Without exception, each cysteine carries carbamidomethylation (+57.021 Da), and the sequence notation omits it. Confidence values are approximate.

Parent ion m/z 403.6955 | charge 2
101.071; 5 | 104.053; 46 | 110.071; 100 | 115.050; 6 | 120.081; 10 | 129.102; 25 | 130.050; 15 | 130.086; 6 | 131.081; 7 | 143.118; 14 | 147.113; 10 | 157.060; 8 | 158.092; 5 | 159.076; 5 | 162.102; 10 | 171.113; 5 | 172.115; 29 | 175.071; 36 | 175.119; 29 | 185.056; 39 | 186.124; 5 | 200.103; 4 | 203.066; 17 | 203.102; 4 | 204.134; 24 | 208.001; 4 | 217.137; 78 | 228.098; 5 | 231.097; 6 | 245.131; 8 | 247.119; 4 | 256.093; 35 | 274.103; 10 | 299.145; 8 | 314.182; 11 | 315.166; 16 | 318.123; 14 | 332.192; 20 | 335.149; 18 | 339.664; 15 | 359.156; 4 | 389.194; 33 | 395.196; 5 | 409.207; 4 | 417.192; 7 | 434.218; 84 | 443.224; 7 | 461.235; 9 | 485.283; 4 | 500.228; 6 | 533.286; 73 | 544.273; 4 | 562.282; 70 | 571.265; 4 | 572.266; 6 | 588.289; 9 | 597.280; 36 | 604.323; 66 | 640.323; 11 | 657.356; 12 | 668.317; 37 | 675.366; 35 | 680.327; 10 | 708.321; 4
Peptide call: DSAVVCR
Estimated probability: 99%
Other contenders: none in contention
Modified residues: only the fixed ones
Molecular formula: C31H55N11O12S
Precursor error: +1.5 ppm
Intensity explained: 34%
Cleavages seen: 5 of 6
Protein match: Soluble scavenger receptor cysteine-rich domain-containing protein SSC5D (SSC5D, A1L4H1)
Location: 500-506
Neutral mass: 805.376 Da
Order not shown by the fragments: D1-S2
Peaks accounted for: y1-NH3 = 158.092, a2 = 175.071, y1 = 175.119, b2-H2O = 185.056, b2 = 203.066, b3-H2O = 256.093, b3 = 274.103, y2-NH3 = 318.123, y2 = 335.149, y3-NH3 = 417.192, y3 = 434.218, y4 = 533.286, y5 = 604.323

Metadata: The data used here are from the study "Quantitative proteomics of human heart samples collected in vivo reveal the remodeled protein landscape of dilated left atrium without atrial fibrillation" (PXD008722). The sample originates from Homo sapiens. Conditions of this sample: material: right atrium biopsy; clinical group: mitral valve regurgitation; fraction: 6. Digestion was done with trypsin. Data were collected with HCD fragmentation on Q Exactive.